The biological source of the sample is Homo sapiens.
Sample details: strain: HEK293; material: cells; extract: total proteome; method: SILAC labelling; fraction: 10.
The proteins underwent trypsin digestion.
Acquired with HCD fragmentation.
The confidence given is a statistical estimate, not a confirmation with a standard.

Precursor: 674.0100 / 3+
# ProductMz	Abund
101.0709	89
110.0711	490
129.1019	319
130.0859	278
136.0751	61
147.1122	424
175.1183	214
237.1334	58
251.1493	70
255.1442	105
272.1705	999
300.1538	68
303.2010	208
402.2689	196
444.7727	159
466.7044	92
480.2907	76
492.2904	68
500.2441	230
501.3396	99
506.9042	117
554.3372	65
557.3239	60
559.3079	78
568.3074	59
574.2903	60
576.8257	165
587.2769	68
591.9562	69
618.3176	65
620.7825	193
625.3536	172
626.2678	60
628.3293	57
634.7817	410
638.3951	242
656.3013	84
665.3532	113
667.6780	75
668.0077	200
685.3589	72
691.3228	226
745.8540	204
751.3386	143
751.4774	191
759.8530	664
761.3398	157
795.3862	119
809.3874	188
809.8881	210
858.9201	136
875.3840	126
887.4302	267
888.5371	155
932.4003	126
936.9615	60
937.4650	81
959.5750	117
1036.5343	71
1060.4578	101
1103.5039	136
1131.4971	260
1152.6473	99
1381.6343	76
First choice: RVEDSSSNGQAHIHVVGVK as its M+1 isotope
Confidence: good
Mods: none | Molecular formula: C84H139N29O29 | Calculated monoisotopic mass: 2018.0293 Da | Share of listed intensity explained: 69% | Bonds covered: 14 of 18 | Organism: Homo sapiens | Measured neutral mass: 2019.008 Da (M+1 peak)
Peak labels: 147.11 is y1 +K; 303.20 is y3 +GV; 402.27 is y4 +V; 501.34 is y5 +V; 638.40 is y6 +H; 751.48 is y7 +I; 888.54 is y8 +H; 444.77 is y8(2+); 959.58 is y9 +A; 480.29 is y9(2+); 500.24 is b4; 587.28 is b5 +S; 761.34 is b7 +SS; 875.38 is b8 +N; 932.40 is b9 +G; 466.70 is b9(2+); 1060.46 is b10 +Q; 1131.50 is b11 +A; 634.78 is b12(2+) +H; 1381.63 is b13 +I; 691.32 is b13(2+); 759.85 is b14(2+) +H; 809.39 is b15(2+) +V; 858.92 is b16(2+) +V; 887.43 is b17(2+) +G; 936.96 is b18(2+) +V; 129.10 is y1-H2O; 130.09 is y1-NH3; 656.30 is b6-H2O; 626.27 is b12-NH3(2+); 751.34 is b14-NH3(2+); 1103.50 is a11; 667.68 is prec-H2O(3+); 668.01 is prec-NH3(3+); 237.13 is internal-HV; 251.15 is internal-HI; 101.07 is imm. Q; 110.07 is imm. H; 809.89 is b15(2+) isotope; 937.47 is b18(2+) isotope